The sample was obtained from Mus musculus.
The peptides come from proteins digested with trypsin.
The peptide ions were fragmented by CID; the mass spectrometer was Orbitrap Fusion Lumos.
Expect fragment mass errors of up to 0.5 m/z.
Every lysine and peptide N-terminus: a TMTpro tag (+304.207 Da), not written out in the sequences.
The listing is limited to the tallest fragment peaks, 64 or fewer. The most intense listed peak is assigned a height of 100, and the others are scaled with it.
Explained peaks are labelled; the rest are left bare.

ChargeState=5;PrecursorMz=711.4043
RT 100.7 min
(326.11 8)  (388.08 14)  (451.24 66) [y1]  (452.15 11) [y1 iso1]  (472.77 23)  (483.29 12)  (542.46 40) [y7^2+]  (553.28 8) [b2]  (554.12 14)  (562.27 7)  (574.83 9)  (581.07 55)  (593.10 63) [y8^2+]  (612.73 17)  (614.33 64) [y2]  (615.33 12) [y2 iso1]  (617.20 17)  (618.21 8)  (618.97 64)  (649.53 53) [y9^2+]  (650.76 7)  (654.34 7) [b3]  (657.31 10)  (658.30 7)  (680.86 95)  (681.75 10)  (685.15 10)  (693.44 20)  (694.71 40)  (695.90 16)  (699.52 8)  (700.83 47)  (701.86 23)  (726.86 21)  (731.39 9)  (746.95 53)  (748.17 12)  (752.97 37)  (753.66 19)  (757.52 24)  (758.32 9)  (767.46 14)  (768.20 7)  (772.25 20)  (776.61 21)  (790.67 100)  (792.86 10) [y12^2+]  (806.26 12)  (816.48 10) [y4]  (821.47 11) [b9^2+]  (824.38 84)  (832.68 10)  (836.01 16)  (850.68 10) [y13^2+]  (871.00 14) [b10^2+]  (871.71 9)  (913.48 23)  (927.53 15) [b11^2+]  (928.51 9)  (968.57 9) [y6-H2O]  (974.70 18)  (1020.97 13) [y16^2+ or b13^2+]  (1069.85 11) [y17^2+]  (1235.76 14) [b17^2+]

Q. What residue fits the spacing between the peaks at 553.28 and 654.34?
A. The step is 101.06; threonine (T) has residue mass 101.05 and matches it.

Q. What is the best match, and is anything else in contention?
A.
1) TFTVTEKPEVIDASELTPAVTTYK	0.99

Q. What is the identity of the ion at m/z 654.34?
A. mz=654.34; ion=b3; description=the first 3 residues (TFT), charge 1+

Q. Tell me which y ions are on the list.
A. y1, y2, y4, y7, y8, y9, y12, y13 and y17.

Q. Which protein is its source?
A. Immunoglobulin G-binding protein G (spg, P06654, Streptococcus sp.), residues 277 to 300.

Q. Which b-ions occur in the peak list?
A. b2, b3, b9, b10, b11 and b17.